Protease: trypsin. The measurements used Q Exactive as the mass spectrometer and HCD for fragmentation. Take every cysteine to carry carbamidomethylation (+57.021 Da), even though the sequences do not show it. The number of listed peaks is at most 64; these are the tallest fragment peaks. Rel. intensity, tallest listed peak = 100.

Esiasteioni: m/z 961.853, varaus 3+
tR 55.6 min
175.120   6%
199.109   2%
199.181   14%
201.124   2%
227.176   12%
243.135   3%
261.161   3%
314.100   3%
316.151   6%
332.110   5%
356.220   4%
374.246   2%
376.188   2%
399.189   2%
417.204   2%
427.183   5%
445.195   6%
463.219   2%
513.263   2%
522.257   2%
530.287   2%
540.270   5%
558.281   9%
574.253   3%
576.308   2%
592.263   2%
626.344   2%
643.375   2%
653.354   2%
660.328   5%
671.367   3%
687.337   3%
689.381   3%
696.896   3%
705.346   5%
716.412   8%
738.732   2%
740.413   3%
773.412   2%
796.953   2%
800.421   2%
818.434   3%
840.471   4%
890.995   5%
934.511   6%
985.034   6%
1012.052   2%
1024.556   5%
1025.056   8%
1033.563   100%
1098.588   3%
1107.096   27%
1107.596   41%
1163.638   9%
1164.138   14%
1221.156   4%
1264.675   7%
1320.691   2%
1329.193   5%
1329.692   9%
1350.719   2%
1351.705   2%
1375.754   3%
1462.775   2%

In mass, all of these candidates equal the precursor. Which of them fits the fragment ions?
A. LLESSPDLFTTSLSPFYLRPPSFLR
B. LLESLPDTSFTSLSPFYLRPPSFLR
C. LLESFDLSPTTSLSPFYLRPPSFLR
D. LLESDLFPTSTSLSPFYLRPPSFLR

Pick D, LLESDLFPTSTSLSPFYLRPPSFLR. Per candidate, the matched b and y ions number 13 for A, 12 for B, 15 for C and 20 for D.

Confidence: 0.99
Labelled peaks:
* 175.120 = y1
* 199.109 = int(PT)
* 199.181 = a2
* 201.124 = int(SL)
* 227.176 = b2
* 243.135 = int(LE)
* 261.161 = int(LF)
* 314.100 = int(ESD-H2O)
* 316.151 = int(SDL)
* 332.110 = int(ESD)
* 356.220 = b3
* 376.188 = int(DLF)
* 445.195 = int(LESD)
* 463.219 = int(SDLF)
* 530.287 = a5
* 540.270 = b5-H2O
* 558.281 = b5
* 653.354 = b6-H2O
* 671.367 = b6
* 696.896 = y11^2+
* 716.412 = y6
* 740.413 = y12^2+
* 796.953 = y13^2+
* 800.421 = b7-H2O
* 818.434 = b7
* 840.471 = y14^2+
* 890.995 = y15^2+
* 934.511 = y16^2+
* 985.034 = y17^2+
* 1024.556 = y18-H2O^2+
* 1025.056 = y18-NH3^2+
* 1033.563 = y18^2+
* 1098.588 = y19-NH3^2+
* 1107.096 = y19^2+
* 1107.596 = y19^2+ isotope
* 1163.638 = y20^2+
* 1164.138 = y20^2+ isotope
* 1221.156 = y21^2+
* 1264.675 = y22^2+
* 1329.193 = y23^2+
* 1329.692 = y23^2+ isotope
* 1375.754 = y11-NH3